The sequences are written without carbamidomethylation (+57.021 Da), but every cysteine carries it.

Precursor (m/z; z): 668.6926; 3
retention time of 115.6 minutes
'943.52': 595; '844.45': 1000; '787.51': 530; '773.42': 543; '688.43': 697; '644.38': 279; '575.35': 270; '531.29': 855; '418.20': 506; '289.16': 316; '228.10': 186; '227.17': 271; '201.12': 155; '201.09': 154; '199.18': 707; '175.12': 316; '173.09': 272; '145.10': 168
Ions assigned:
m/z 844.45: y7
m/z 199.18: LI-CO internal
m/z 943.52: y8
m/z 773.42: y6
m/z 418.20: y3
m/z 289.16: y2
m/z 175.12: y1
m/z 644.38: y5
m/z 173.09: TA internal
m/z 227.17: LI internal
m/z 228.10: b3-H2O
m/z 145.10: TA-CO internal
m/z 201.12: SL internal
m/z 201.09: AE internal
Peptide call: STGLTAATASSLVAELIENR
Confidence in the match: fairly high, 90%
Competing matches: none
Molecular formula: C84H146N24O32; Explained intensity: 70%; Measured neutral mass: 2003.056 Da; Order not shown by the fragments: S1-L12

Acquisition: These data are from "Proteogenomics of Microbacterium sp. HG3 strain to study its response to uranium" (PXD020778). The analysed material came from Microbacterium sp. Sample details: strain: HG3. Digestion protease: trypsin. Measured on Q Exactive HF.